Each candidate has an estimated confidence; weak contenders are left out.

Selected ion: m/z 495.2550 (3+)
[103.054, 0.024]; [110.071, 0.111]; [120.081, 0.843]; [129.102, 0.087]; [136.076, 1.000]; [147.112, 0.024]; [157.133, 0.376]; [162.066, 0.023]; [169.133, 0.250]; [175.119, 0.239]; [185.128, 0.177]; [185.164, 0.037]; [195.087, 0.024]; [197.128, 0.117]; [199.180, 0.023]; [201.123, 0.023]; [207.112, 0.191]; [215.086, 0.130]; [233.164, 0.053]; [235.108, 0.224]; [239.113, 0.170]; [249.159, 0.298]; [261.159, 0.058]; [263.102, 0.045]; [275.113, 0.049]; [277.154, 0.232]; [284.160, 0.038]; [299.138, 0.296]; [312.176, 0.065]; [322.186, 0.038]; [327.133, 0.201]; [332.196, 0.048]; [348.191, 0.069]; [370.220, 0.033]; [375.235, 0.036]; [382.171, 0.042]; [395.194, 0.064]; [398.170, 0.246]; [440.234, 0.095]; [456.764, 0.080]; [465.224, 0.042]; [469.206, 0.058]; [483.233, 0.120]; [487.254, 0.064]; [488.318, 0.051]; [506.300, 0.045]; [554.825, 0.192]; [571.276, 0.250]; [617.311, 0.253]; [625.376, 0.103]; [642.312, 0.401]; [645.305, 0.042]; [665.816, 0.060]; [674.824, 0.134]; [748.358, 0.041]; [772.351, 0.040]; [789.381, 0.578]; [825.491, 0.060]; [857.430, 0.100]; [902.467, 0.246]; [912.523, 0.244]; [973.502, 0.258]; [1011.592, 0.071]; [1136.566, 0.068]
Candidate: LAYYALFAMQHR
Conf.: very strong, 99%
Elemental formula: C70H102N18O16S | Calculated monoisotopic mass: 1482.7442 Da | Explained intensity: 65% | Neutral mass: 1482.743 Da | Order taken from the database: L1-A2
Annotation: imm. Y (136.076), imm. F (120.081), y6 (789.381), y5 (642.312), a2 (157.133), YY-CO internal (299.138), y8 (973.502), y4 (571.276), AYY internal (398.170), y7 (902.467), y1 (175.119), AY internal (235.108), YY internal (327.133), AY-CO internal (207.112), b2 (185.128), imm. H (110.071), y3 (440.234), b3 (348.191), y9 (1136.566), y2 (312.176), y6++ (395.194), y8++ (487.254), LF internal (261.159), AYYA internal (469.206), LF-CO internal (233.164), ALF internal (332.196), y6-NH3 (772.351)

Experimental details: Sample details: organism: microbial mat metagenome (Epsilon- and Gammaproteobacteria); material: filamentous microbial biofilm; setting: shallow-water marine gas vent, about 3 m depth; extract: total protein, Laemmli buffer and urea, in-gel trypsin digest; method: label-free nanoLC-MS/MS, C18, Q Exactive HF, data-dependent acquisition. Digestion enzyme: trypsin.